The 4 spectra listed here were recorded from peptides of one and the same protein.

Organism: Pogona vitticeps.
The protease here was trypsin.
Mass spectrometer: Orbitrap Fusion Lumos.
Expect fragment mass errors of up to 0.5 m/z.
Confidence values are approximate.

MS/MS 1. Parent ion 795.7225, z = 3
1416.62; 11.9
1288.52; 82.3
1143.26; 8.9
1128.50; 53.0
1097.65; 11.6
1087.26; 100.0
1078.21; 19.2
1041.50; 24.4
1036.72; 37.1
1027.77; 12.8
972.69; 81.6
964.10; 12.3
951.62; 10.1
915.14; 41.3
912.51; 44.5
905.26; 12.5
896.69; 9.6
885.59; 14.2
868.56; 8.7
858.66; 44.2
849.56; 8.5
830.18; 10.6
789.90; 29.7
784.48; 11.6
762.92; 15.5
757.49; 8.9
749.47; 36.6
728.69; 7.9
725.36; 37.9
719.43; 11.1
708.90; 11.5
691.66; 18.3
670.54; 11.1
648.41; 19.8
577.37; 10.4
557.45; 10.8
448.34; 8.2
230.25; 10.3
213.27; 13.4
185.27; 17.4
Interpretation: VLTKDLGGNAKC(+57.02)SEYTAEIC(+57.02)R
Est. probability: 99%
Fragment ions: 448.34: y3 +IC(+57.02)R, 577.37: y4 +E, 648.41: y5 +A, 749.47: y6 +T, 912.51: y7 +Y, 1041.50: y8 +E, 1128.50: y9 +S, 1288.52: y10 +C(+57.02), 1416.62: y11 +K, 708.90: y11^2+, 830.18: y14^2+ +GNA, 858.66: y15^2+ +G, 915.14: y16^2+ +L, 972.69: y17^2+ +D, 1036.72: y18^2+ +K, 691.66: y18^3+, 1087.26: y19^2+ +T, 725.36: y19^3+, 762.92: y20^3+ +L, 213.27: b2 +VL, 557.45: b5 +TKD, 670.54: b6 +L, 784.48: b8 +GG, 1097.65: b11 +NAK, 905.26: b17^2+, 849.56: y15-18^2+, 1078.21: y19-18^2+, 951.62: b10-18, 185.27: a2, 789.90: precursor-18^3+

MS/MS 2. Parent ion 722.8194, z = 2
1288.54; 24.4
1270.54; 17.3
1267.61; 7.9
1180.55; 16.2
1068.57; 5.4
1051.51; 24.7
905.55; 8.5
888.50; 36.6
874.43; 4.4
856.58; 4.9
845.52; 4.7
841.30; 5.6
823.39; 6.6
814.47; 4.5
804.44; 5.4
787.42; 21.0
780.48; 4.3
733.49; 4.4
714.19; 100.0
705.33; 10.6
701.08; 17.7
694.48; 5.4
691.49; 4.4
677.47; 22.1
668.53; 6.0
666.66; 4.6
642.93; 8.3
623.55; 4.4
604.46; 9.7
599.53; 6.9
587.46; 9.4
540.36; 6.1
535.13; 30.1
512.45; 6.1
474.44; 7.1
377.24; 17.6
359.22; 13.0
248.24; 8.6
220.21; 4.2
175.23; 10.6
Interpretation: C(+57.02)SEYTAEIC(+57.02)RR
Est. probability: 99%
Fragment ions: 175.23: y1 +R, 604.46: y4 +IC(+57.02)R, 733.49: y5 +E, 804.44: y6 +A, 905.55: y7 +T, 1068.57: y8 +Y, 535.13: y8^2+, 599.53: y9^2+ +E, 642.93: y10^2+ +S, 248.24: b2 +C(+57.02)S, 377.24: b3 +E, 540.36: b4 +Y, 841.30: b7 +TAE, 1270.54: b10 +IC(+57.02)R, 474.44: y3-17, 587.46: y4-17, 787.42: y6-17, 888.50: y7-17, 1051.51: y8-17, 1180.55: y9-17, 1267.61: y10-17, 359.22: b3-18, 694.48: b6-18, 823.39: b7-18, 220.21: a2, 714.19: precursor-18^2+

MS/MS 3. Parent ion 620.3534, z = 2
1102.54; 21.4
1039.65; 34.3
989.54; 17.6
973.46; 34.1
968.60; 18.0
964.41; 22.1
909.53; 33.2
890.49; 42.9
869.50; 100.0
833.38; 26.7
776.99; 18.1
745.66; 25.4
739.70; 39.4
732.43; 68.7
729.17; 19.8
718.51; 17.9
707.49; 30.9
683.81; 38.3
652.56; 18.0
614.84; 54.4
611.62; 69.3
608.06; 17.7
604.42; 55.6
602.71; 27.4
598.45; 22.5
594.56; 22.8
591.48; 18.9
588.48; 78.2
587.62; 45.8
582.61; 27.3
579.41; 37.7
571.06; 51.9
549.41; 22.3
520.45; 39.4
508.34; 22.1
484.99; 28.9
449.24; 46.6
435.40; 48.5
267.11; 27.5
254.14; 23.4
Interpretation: VTAVHKANIMR
Est. probability: 99%
Fragment ions: 604.42: y5, 732.43: y6 +K, 869.50: y7 +H, 435.40: y7^2+, 968.60: y8 +V, 484.99: y8^2+, 1039.65: y9 +A, 520.45: y9^2+, 571.06: y10^2+ +T, 508.34: b5, 707.49: b7 +KA, 254.14: b3-18, 611.62: precursor-18^2+

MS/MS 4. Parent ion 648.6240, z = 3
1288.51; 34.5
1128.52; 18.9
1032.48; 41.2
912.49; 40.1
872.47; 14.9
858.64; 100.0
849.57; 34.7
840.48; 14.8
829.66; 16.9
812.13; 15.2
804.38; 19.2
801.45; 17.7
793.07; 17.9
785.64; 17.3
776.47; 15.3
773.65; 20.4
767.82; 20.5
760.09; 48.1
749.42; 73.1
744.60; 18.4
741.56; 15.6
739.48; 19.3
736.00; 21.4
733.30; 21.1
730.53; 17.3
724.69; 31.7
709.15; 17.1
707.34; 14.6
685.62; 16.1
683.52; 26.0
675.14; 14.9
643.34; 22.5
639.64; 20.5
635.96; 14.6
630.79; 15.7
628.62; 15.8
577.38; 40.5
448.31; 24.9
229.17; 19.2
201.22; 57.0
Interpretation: DLGGNAKC(+57.02)SEYTAEIC(+57.02)R
Est. probability: 99%
Fragment ions: 448.31: y3 +IC(+57.02)R, 577.38: y4 +E, 749.42: y6 +TA, 912.49: y7 +Y, 1128.52: y9 +SE, 1288.51: y10 +C(+57.02), 709.15: y11^2+ +K, 744.60: y12^2+ +A, 801.45: y13^2+ +N, 858.64: y15^2+ +GG, 229.17: b2 +DL, 1032.48: b10, 635.96: y10-18^2+, 849.57: y15-18^2+, 201.22: a2

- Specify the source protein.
  Isocitrate dehydrogenase [NAD] subunit, mitochondrial (IDH3A, A0A6J0T351).

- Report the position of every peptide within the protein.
  VTAVHKANIMR (194-204), VLTKDLGGNAKCSEYTAEICR (339-359), DLGGNAKCSEYTAEICR (343-359), CSEYTAEICRR (350-360).

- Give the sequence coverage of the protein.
  Residues covered: 33; residues in the protein: 365; coverage: 9%.